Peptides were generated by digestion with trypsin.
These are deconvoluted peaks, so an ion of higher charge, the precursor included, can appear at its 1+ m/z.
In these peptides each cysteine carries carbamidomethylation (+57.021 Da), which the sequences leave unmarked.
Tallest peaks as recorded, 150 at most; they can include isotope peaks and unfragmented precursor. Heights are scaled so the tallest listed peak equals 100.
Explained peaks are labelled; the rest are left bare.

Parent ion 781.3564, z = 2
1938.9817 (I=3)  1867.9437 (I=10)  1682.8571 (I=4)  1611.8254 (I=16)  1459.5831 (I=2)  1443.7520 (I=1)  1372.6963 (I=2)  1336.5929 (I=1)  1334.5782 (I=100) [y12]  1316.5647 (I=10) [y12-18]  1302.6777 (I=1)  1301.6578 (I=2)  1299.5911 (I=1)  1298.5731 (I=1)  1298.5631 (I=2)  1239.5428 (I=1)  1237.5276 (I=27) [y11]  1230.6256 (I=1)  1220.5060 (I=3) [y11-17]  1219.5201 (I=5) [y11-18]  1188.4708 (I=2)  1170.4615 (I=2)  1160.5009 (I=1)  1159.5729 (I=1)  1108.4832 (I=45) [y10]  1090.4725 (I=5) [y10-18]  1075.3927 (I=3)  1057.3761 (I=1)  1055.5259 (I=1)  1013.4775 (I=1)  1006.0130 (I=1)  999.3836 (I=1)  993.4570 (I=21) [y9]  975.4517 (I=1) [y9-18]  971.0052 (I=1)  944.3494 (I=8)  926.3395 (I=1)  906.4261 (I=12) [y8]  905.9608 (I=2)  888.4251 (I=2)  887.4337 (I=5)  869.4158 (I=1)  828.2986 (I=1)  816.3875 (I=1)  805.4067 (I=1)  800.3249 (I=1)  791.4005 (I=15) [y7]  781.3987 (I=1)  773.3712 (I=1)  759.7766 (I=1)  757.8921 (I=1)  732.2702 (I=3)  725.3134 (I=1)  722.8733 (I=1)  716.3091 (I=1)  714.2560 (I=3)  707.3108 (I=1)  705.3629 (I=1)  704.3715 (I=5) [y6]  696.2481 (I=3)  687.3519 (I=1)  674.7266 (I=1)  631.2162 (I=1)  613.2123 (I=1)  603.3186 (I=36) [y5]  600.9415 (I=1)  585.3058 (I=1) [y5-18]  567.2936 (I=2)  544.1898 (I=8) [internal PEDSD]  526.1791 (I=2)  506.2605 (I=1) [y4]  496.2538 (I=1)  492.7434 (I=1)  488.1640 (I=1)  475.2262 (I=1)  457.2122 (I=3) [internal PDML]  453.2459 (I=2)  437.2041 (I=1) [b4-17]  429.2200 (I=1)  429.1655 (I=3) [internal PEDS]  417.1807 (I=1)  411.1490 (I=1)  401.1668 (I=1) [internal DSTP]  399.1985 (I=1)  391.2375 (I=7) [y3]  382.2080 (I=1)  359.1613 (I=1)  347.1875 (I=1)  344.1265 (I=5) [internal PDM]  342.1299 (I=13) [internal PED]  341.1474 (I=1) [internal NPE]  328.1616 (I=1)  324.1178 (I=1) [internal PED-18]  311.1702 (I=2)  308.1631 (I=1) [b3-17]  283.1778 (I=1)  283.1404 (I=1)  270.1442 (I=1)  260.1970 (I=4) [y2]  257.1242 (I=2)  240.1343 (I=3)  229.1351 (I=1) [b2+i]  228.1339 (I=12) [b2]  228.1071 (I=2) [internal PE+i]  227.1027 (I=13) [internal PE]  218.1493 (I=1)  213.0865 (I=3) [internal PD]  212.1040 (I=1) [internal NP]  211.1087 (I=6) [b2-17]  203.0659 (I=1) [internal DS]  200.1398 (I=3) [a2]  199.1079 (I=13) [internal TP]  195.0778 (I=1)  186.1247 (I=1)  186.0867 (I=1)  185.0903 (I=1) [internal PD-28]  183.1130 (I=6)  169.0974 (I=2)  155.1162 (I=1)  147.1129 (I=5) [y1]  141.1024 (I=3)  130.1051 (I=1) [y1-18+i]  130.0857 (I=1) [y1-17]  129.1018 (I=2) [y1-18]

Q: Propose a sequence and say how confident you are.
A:
#1 INPEDSDSTPDMLK 99%

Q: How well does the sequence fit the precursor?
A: We calculate m/z 781.3562, so the error is +0.3 ppm.

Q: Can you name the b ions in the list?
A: b2.